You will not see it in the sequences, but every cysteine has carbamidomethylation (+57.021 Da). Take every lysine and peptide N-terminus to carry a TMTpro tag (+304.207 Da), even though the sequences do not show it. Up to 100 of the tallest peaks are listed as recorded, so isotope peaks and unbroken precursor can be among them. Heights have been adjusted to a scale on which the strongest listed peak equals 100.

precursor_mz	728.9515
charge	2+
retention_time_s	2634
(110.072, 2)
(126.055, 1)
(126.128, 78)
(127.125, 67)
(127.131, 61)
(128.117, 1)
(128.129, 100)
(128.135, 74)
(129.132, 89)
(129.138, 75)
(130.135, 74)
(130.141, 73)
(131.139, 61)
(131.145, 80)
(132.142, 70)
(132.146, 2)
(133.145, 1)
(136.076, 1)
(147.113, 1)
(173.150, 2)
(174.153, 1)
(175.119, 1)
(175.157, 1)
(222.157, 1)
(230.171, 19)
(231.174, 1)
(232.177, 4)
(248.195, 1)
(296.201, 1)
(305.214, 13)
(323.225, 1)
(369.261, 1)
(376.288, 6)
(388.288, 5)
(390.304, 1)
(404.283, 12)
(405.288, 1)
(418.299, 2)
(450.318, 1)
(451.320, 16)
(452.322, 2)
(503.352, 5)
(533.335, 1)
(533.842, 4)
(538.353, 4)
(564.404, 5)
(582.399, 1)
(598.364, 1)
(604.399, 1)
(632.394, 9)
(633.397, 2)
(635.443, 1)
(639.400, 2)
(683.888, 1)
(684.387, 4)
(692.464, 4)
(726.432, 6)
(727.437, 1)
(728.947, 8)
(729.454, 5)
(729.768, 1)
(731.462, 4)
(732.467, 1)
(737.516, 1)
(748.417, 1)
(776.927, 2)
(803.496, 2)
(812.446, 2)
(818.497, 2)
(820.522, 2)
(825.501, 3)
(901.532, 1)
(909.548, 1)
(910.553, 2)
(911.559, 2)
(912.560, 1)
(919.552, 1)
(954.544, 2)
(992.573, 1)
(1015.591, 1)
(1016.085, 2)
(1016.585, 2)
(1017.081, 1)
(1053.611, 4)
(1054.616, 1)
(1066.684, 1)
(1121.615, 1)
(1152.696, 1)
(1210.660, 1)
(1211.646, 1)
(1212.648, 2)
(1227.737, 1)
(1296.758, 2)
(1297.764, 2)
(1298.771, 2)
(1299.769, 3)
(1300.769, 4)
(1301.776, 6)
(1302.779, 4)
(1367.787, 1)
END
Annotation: 451.320 y1+; 538.353 y2+; 639.400 y3+; 726.432 y4+; 825.501 y5+; 954.544 y6+; 1053.611 y7+; 404.283 b1+; 503.352 b2+; 632.394 b3+; 731.462 b4+; 818.497 b5+; 901.532 b6-H2O+; 376.288 a1+; 604.399 a3+; 728.947 p++; 305.214 whole tag; 126.128 tag reporter; 127.125 tag reporter; 127.131 tag reporter; 128.129 tag reporter; 128.135 tag reporter; 129.132 tag reporter; 129.138 tag reporter; 130.135 tag reporter; 130.141 tag reporter; 131.139 tag reporter; 131.145 tag reporter; 132.142 tag reporter; 132.146 tag reporter; 133.145 tag reporter; 405.288 b1+ isotope; 452.322 y1+ isotope; 633.397 b3+ isotope; 727.437 y4+ isotope; 729.454 p++ isotope; 732.467 b4+ isotope; 1054.616 y7+ isotope
Candidate: VVEVSTSK 0.90
Modifications: only the fixed ones
Elemental formula: C52[13C]14H115N11[15N]4O20
Monoisotopic mass: 1455.8794 Da
Precursor mass error: +6.2 ppm
Intensity explained: 89%
Precursor neutral mass: 1455.888 Da

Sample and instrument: Material from Arabidopsis thaliana was analysed. Recorded for this sample: material: seedlings; medium: MS solid medium. Protease used: trypsin. Instrument: Q Exactive HF; fragmentation: HCD.